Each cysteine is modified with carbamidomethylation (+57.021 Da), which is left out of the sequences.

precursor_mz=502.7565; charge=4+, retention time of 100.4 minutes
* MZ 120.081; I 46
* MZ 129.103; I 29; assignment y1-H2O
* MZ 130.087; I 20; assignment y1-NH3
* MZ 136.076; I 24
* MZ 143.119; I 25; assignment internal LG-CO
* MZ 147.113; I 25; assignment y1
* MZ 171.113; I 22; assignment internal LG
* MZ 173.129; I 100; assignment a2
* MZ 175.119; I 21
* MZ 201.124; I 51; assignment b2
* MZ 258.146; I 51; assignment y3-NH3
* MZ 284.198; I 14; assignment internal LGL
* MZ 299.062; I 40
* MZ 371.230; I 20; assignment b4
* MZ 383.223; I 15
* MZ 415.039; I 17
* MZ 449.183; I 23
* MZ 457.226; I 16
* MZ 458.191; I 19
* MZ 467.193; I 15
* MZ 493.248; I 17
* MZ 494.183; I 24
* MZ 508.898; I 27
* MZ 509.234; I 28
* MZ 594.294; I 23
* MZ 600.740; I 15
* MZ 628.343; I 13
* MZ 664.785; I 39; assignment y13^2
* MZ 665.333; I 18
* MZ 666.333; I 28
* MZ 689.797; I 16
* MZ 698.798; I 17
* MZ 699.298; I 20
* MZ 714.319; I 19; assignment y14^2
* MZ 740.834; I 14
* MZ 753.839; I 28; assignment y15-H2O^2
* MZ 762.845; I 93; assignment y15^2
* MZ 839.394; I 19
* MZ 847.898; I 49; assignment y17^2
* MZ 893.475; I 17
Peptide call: ISLGLPVGAVINCADNTGAK plus a potassium ion in place of a proton (+37.956 Da), site not determined
Reliability: weak, 40%
Close rivals: something else - weak, 60%
Measured neutral mass: 2006.997 Da

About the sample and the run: The sample was prepared from Homo sapiens. Conditions of this sample: strain: A375 melanoma cell line; material: cells; extract: streptavidin enrichment of biotinylated proteins. Digestion: trypsin. Recorded with HCD fragmentation (instrument: Q Exactive).